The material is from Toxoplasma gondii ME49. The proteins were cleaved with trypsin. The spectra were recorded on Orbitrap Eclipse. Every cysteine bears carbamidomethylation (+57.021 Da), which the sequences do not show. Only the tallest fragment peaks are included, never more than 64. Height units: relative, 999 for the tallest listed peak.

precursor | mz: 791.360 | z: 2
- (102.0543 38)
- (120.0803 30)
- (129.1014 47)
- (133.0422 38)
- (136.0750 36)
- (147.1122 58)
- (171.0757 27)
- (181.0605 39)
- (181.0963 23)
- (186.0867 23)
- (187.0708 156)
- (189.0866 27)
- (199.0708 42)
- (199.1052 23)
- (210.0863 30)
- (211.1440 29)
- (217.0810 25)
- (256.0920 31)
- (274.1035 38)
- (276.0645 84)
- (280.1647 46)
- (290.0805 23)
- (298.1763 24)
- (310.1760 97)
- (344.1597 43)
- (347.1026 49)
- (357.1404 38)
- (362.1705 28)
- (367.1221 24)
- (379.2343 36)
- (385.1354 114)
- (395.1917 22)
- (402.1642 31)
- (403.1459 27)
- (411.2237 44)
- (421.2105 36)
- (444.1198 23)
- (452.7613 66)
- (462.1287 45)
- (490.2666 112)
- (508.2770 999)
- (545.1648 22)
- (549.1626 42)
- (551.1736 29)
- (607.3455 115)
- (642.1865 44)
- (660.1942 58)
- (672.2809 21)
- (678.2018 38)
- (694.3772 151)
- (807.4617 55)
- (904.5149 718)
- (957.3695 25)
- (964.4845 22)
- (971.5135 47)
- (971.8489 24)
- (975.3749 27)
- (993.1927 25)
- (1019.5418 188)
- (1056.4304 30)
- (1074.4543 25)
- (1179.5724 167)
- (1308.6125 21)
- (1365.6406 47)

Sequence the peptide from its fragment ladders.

For precursor m/z 791.360 and charge 2+: neutral mass 1580.705 Da.

y ladder (C-terminus first), start = water + proton (19.018):
y1 147.1122: +128.0944 = K
y2 310.1760: +163.0638 = Y
y3 411.2237: +101.0477 = T
y4 508.2770: +97.0533 = P
y5 607.3455: +99.0685 = V
y6 694.3772: +87.0317 = S
y7 807.4617: +113.0845 = L/I
y8 904.5149: +97.0532 = P
y9 1019.5418: +115.0269 = D
y10 1179.5724: +160.0306 = C(+57.02)
y11 1308.6125: +129.0401 = E
y12 1365.6406: +57.0281 = G
Subtracting the last y ion from MH+: 216.07 = a gap, perhaps D + T, or E + S

From a start of one proton (1.007), the b ions read from the N-terminal end:
b2 217.0810: +216.0737 = a gap, perhaps D + T, or E + S
b3 274.1035: +57.0225 = G
b4 403.1459: +129.0424 = E
b6 678.2018: +275.0559 = a gap, perhaps C(+57.02) + D
b(n) 975.3749: +297.1731 = an unassigned stretch

Sequence with mass gaps: {216.0737}GECDPLSVPTYK. L = Leu or Ile.

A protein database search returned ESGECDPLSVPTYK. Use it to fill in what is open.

ES weighs 216.075, for the gap of 216.0737.
The whole peptide comes to 1580.703 Da, against 1580.705 measured.

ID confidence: high
Assignments: y4 (508.28); y8 (904.51); y9 (1019.54); y10 (1179.57); int GE (187.07); y6 (694.38); y5 (607.35); b4-18 (385.14); y4-18 (490.27); y2 (310.18); int CD (276.06); y8^2+ (452.76); y1 (147.11); b6-18 (660.19); y7 (807.46); int GEC (347.10); y12 (1365.64); y1-18 (129.10); int PLS-18 (280.16); int GECD (462.13); y3 (411.22); int PTY-18 (344.16); b2-18 (199.07); Imm-C(cam) (133.04); a1 (102.05); b6 (678.20); b3 (274.10); Imm-Y (136.08); b3-18 (256.09); b10-18 (1056.43); int PL (211.14); int PTY (362.17); a2 (189.09); b9 (975.37); b4 (403.15); b9-18 (957.37); b2 (217.08); int PLS (298.18); int EC (290.08); b5-18 (545.16); y11 (1308.61)